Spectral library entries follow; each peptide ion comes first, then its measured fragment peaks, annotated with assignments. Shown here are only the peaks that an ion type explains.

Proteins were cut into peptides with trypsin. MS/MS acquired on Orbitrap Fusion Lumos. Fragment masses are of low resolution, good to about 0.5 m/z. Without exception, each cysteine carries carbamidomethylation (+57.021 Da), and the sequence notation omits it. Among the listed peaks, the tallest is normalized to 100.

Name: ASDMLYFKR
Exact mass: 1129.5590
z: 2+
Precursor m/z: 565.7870
m/z & Intensität % & Zuordnung \\
613.32 & 100 & y4 \\
726.41 & 79 & y5 \\
274.19 & 50 & b3 \\
857.43 & 36 & y6 \\
450.29 & 32 & y3 \\
175.11 & 32 & y1 \\
256.12 & 24 & b3-H2O \\
530.36 & 19 & y8(2+) \\
429.31 & 18 & y6(2+) \\
131.05 & 17 & a2 \\
614.24 & 12 & y4 isotope \\
286.08 & 12 & y2-NH3 \\
972.56 & 11 & y7 \\
120.11 & 10 & imm(F) \\
433.33 & 10 & y3-NH3 \\
556.66 & 10 & p-H2O(2+) \\
159.06 & 9 & b2 \\
303.20 & 9 & y2 \\
363.71 & 9 & y5(2+) \\
104.12 & 8 & imm(M) \\
141.04 & 7 & b2-H2O \\
405.04 & 7 & b4 \\
387.16 & 7 & b4-H2O \\
500.33 & 6 & b5-H2O \\
858.47 & 6 & y6 isotope \\
136.14 & 4 & imm(Y) \\
Match confidence: 0.99